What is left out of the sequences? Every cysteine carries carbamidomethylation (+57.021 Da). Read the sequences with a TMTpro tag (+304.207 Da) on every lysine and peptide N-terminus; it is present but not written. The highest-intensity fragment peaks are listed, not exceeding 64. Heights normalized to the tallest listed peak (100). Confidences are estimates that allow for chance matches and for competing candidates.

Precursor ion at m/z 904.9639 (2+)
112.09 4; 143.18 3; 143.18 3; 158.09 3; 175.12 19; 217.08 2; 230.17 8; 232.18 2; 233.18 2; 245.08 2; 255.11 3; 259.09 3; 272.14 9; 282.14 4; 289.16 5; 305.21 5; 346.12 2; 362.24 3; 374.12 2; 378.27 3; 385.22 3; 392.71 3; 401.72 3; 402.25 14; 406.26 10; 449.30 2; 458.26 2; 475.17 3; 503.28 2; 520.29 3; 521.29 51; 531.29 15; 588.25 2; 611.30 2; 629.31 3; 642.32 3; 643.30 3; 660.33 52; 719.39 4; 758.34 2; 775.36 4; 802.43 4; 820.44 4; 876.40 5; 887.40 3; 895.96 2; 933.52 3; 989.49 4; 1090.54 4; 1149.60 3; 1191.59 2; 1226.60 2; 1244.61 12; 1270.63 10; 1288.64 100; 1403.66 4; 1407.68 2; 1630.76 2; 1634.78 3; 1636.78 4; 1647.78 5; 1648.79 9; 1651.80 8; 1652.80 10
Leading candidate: TDPTTLTDEEINR (prob. 99%)
Modified residues: only the fixed ones; Formula: C69[13C]7H126N18[15N]2O30; Monoisotopic mass: 1807.9124 Da; Share of listed intensity explained: 78%; Cleavages seen: 12 of 12; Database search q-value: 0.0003; Observed mass: 1807.913 Da; Order not fixed by the main ion series: none
Assignments: 112.09 = imm. R-NH3 | 158.09 = y1-NH3 | 175.12 = y1 | 217.08 = TD internal | 245.08 = DE internal | 259.09 = EE internal | 272.14 = y2-NH3 | 289.16 = y2 | 305.21 = whole tag | 346.12 = TDE internal | 374.12 = DEE internal | 378.27 = a1 | 385.22 = y3-NH3 | 402.25 = y3 | 406.26 = b1 | 475.17 = TDEE internal | 503.28 = b2-H2O | 521.29 = b2 | 531.29 = y4 | 629.31 = PTTLTD internal | 642.32 = y5-H2O | 643.30 = y5-NH3 | 660.33 = y5 | 719.39 = b4 | 758.34 = y6-NH3 | 775.36 = y6 | 802.43 = b5-H2O | 820.44 = b5 | 876.40 = y7 | 895.96 = prec-H2O(2+) | 933.52 = b6 | 989.49 = y8 | 1090.54 = y9 | 1149.60 = b8 | 1191.59 = y10 | 1270.63 = y11-H2O | 1288.64 = y11 | 1403.66 = y12 | 1407.68 = b10

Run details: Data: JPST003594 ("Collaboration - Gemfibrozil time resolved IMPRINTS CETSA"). The origin of the sample is Homo sapiens. Recorded for this sample: strain: PC3; fraction: 18. Digested with trypsin. MS2 spectra: HCD, acquired on Q Exactive.